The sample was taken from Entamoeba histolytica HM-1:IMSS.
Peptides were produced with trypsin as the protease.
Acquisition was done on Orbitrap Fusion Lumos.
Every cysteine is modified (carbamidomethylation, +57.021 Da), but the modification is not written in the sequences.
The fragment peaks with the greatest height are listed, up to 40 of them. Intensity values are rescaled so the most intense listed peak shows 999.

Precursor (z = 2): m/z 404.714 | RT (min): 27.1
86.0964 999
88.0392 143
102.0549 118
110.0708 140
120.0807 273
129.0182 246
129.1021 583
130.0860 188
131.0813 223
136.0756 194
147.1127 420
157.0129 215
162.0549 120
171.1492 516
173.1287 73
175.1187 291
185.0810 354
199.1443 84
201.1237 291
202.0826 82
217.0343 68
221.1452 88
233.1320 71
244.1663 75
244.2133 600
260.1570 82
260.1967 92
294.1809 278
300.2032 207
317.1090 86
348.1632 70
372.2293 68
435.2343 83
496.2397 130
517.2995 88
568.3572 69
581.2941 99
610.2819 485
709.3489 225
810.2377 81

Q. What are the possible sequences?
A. VVNSDFK, probability 0.99

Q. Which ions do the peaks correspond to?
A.
147.1127 y1
294.1809 y2
496.2397 y4
610.2819 y5
709.3489 y6
199.1443 b2
129.1021 y1-H2O
130.0860 y1-NH3
171.1492 a2
317.1090 int. NSD
88.0392 Imm-D
120.0807 Imm-F

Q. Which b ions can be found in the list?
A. b2.

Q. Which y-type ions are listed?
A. y1, y2, y4, y5 and y6.

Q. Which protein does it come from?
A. Thioredoxin domain-containing protein (EHI_175280, B1N3J4), residues 293 to 299 (other genes whose proteins hold it: 1).